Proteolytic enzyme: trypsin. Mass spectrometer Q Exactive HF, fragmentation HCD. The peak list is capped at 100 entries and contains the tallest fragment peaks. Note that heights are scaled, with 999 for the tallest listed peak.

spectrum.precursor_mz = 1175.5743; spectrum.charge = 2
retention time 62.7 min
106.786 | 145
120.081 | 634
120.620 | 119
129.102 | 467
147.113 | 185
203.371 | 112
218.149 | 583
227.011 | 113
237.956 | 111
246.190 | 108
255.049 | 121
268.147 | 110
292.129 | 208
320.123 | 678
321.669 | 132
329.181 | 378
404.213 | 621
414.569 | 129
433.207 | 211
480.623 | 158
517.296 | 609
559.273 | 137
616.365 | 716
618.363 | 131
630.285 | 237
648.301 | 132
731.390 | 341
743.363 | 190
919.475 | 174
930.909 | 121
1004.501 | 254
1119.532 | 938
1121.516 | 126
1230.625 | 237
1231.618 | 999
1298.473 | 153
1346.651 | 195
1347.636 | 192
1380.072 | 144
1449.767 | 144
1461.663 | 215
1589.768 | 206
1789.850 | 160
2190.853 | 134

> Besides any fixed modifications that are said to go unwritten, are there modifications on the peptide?
Yes. To be listed: deamidation on N1 and deamidation on N16.

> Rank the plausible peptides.
1) N(deam)GFIQSLKDDPSQSTN(deam)VLGEAK | 95%

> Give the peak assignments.
y(12): 1231.618
b(10): 1119.532
y(6): 616.365
b(3): 320.123
immonium F: 120.081
y(4): 404.213
y(5): 517.296
y(2): 218.149
y(1)-H2O: 129.102
y(3)-H2O: 329.181
y(7): 731.390
b(9): 1004.501
b(6)-H2O: 630.285
y(14): 1461.663
b(4): 433.207
a(3): 292.129
y(15): 1589.768
y(13): 1346.651
b(7)-H2O: 743.363
y(1): 147.113
y(9): 919.475
y(17): 1789.850
y(11)-NH3^2+: 559.273
b(6): 648.301